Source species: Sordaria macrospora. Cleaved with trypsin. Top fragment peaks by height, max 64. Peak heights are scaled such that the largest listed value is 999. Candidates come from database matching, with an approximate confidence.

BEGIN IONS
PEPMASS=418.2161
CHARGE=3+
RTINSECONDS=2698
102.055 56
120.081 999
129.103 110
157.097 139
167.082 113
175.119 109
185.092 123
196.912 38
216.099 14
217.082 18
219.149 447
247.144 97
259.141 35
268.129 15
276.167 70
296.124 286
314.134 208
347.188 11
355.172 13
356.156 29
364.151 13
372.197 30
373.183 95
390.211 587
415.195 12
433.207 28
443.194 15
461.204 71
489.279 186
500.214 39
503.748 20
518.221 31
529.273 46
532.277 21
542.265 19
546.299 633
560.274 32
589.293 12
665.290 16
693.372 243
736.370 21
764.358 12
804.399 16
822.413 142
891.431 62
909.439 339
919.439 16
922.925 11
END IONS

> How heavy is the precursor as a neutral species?
Neutral mass: 1251.626 Da; formula: (m/z − 1.00728) × 3.

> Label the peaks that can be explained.
y1 (175.119), y2 (276.167), y3 (390.211), y4 (489.279), y5 (546.299), y6 (693.372), y6 2+ (347.188), y7 (822.413), y8 (909.439), y9 2+ (503.748), b2 (247.144), b5 (560.274), b7 (764.358), y2-NH3 (259.141), y3-H2O (372.197), y3-NH3 (373.183), y5-NH3 (529.273), y7-H2O (804.399), y8-H2O (891.431), b5-H2O (542.265), a2 (219.149), a5 (532.277), a7 (736.370), internal GV-CO (129.103), internal GV (157.097), internal PS-H2O (167.082), internal PS (185.092), internal NT (216.099), internal SE (217.082), internal PSE-H2O (296.124), internal PSE (314.134), internal SEF (364.151), internal EFGV (433.207), internal PSEF (461.204), internal PSEFG (518.221), imm. E (102.055), imm. F (120.081)

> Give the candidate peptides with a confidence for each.
FVPSEFGVNTR
Match probability: 0.99

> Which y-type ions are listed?
y1, y2, y3, y4, y5, y6, y7, y8 and y9.

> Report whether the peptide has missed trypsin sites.
No, none.